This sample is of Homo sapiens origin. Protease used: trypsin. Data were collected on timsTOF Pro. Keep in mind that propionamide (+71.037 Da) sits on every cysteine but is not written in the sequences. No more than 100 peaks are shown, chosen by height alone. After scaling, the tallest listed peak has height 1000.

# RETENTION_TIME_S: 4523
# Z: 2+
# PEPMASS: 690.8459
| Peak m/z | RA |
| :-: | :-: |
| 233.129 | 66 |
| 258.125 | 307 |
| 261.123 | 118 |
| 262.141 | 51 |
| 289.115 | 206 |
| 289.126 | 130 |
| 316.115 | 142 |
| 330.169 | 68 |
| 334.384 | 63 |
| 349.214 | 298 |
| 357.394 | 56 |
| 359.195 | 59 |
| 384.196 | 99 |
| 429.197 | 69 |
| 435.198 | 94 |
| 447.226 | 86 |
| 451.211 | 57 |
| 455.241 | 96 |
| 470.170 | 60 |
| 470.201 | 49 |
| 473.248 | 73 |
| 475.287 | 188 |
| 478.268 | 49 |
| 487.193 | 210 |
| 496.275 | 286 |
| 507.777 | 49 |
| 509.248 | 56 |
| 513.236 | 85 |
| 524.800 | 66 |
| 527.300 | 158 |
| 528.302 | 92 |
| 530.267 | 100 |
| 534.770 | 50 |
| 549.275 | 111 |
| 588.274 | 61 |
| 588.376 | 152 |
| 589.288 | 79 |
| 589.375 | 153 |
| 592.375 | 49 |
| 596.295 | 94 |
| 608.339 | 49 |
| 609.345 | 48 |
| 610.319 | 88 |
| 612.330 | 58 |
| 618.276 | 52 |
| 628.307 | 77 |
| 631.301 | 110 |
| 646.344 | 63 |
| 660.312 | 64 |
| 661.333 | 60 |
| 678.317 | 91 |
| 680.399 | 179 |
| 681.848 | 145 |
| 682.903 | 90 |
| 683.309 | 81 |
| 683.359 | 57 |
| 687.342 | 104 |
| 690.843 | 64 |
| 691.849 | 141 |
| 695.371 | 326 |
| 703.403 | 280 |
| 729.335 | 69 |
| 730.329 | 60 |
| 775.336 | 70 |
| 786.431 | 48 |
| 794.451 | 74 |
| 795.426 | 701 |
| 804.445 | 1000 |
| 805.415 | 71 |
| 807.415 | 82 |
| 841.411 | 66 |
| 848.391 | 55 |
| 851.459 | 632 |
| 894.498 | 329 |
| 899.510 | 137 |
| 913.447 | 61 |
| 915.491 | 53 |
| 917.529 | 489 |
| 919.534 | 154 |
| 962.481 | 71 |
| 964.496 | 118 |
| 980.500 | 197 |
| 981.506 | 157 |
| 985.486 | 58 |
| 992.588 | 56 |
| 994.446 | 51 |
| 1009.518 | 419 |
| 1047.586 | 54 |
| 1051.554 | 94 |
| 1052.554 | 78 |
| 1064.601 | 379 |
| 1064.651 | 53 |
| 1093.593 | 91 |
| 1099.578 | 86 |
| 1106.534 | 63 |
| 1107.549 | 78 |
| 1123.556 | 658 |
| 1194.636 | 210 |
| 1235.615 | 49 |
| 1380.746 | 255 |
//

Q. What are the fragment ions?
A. 349.21 -> y3, 496.28 -> y4, 680.40 -> y6, 795.43 -> y7, 894.50 -> y8, 1009.52 -> y9, 1123.56 -> y10, 258.13 -> b2, 487.19 -> b4, 478.27 -> y4-H2O, 1106.53 -> y10-NH3, 470.17 -> b4-NH3, 681.85 -> precursor-H2O++, 690.84 -> precursor++, 447.23 -> int. DALF

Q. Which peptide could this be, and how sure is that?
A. AWNDVDALFTTK (confidence 99%)